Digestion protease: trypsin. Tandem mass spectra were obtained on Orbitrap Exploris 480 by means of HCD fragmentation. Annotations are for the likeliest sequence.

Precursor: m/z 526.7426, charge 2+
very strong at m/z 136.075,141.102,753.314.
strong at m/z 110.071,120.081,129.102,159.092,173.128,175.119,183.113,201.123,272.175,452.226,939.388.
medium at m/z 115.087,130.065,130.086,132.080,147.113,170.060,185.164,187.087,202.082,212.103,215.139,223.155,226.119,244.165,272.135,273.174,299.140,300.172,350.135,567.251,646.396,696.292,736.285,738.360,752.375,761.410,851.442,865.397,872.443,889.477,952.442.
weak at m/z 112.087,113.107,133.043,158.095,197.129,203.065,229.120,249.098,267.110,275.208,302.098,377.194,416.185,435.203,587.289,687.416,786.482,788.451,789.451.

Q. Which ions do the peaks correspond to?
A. 112.087 imm. R-NH3 | 136.075 imm. Y | 158.095 y(1)-NH3+ | 159.092 imm. W | 175.119 y(1)+ | 272.135 y(2)-NH3+ | 272.175 a(2)+ | 300.172 b(2)+ | 302.098 internal-GED | 435.203 y(3)-NH3+ | 452.226 y(3)+ | 567.251 y(4)+ | 696.292 y(5)+ | 736.285 y(6)-NH3+ | 753.314 y(6)+ | 939.388 y(7)+

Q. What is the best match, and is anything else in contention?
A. LWGEDYNR (confidence 0.99)

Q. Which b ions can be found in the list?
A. b2.

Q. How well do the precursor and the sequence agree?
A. We calculate m/z 526.7434, so the error is -1.6 ppm.